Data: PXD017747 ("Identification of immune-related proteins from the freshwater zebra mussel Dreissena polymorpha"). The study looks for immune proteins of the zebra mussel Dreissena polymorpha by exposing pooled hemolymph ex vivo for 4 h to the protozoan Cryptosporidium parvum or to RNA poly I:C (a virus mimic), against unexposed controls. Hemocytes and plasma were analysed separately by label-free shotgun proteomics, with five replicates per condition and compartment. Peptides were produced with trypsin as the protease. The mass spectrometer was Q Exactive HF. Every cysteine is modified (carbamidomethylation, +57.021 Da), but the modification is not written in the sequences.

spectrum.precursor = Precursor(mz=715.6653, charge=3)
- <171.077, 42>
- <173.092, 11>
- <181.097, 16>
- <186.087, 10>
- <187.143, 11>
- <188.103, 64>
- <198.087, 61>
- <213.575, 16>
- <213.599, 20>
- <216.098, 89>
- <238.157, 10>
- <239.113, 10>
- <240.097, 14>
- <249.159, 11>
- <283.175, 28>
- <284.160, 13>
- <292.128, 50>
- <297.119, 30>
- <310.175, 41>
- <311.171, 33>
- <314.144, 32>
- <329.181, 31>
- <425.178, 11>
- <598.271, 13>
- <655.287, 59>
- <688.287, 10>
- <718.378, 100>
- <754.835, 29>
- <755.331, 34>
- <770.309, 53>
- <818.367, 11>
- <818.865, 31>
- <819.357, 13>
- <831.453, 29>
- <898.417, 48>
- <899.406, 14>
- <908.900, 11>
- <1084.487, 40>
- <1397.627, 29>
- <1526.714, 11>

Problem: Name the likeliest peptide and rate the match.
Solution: NTLYQQGQQWKDGCQYK
Confidence in the match: almost certain

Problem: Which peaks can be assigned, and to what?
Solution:
internal-QG 186.087
a2+ 188.103
b2-H2O+ 198.087
b2+ 216.098
internal-YQ 292.128
y2+ 310.175
b3-H2O+ 311.171
internal-QQG 314.144
b3+ 329.181
y4+ 598.271
y5+ 655.287
y12-NH3++ 754.835
y12-NH3++ 13C 755.331
y6+ 770.309
y13-H2O++ 818.367
y13-NH3++ 818.865
y7+ 898.417
y14++ 908.900
y8+ 1084.487
y11+ 1397.627

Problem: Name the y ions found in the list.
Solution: y2, y4, y5, y6, y7, y8, y11 and y14.

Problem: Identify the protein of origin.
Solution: Uncharacterized protein (DPMN_176533, A0A9D4EAB5), residues 314 to 330.